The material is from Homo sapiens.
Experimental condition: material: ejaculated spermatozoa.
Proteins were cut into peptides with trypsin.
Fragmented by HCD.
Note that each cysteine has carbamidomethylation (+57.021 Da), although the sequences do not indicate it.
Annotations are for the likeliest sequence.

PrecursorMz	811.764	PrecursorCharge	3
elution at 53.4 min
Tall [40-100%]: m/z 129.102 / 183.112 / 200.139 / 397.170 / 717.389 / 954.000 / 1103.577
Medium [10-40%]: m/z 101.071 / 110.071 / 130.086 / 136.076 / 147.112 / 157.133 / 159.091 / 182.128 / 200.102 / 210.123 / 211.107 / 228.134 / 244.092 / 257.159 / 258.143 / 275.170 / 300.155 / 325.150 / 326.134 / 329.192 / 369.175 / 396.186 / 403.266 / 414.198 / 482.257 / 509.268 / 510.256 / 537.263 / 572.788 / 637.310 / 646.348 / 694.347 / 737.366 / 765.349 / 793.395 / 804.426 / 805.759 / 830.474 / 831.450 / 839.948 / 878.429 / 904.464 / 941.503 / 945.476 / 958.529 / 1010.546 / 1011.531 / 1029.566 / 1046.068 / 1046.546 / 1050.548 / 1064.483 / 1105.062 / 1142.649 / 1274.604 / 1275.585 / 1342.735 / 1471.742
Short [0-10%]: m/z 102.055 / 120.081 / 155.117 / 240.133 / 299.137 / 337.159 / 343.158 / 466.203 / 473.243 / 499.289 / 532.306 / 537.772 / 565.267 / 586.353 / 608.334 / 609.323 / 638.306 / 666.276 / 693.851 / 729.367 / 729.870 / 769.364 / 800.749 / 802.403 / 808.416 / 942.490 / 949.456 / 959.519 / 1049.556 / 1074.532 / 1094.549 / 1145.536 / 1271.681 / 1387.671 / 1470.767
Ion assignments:
- y1, 147.11
- y2, 275.17
- y3, 403.27
- y4, 532.31
- y5, 646.35
- y6, 717.39
- y7, 830.47
- y8, 958.53
- y9, 1029.57
- y10, 1142.65
- y11, 1271.68
- y12, 1342.74
- y13, 1470.77
- y14²⁺, 804.43
- y15²⁺, 839.95
- y16²⁺, 904.46
- y17²⁺, 954.00
- y18²⁺, 1010.55
- y19²⁺, 1046.07
- y20²⁺, 1103.58
- b2, 228.13
- b3, 343.16
- b4, 414.20
- b9²⁺, 482.26
- b15²⁺, 802.40
- y1-H2O, 129.10
- y1-NH3, 130.09
- y2-H2O, 257.16
- y2-NH3, 258.14
- y8-NH3, 941.50
- b2-H2O, 210.12
- b2-NH3, 211.11
- b3-H2O, 325.15
- b3-NH3, 326.13
- b4-H2O, 396.19
- b4-NH3, 397.17
- b5-H2O, 509.27
- b5-NH3, 510.26
- b6-H2O, 608.33
- b6-NH3, 609.32
- b8-H2O, 808.42
- b9-H2O, 945.48
- b9-H2O²⁺, 473.24
- b10-NH3, 1074.53
- b10-H2O²⁺, 537.26
- b10-NH3²⁺, 537.77
- b11-NH3, 1145.54
- b11-H2O²⁺, 572.79
- b12-NH3, 1274.60
- b12-H2O²⁺, 637.31
- b13-NH3, 1387.67
- b13-H2O²⁺, 693.85
- b13-NH3²⁺, 694.35
- b14-H2O²⁺, 729.37
- b14-NH3²⁺, 729.87
- b15-H2O²⁺, 793.40
- b18-H2O²⁺, 942.49
- a1, 101.07
- a2, 200.14
- precursor-H2O³⁺, 805.76
- internal QA, 200.10
- internal NE, 244.09
- internal DAI, 300.16
- internal AHQ, 337.16
- internal EAHQ, 466.20
- immonium E, 102.06
- immonium H, 110.07
Plausible peptides:
- QVDAIVEAHQAEIAQLANEKQK (0.99)
Modified residues: none | Share of listed intensity explained: 77% | Bond coverage: 20 of 21 | Protein: Leucine-rich repeat and coiled-coil domain-containing protein 1 (LRRCC1, Q9C099) | Location: 963-984 | Taxon: Homo sapiens | Neutral mass: 2432.270 Da | Order not fixed by the main ion series: Q1-V2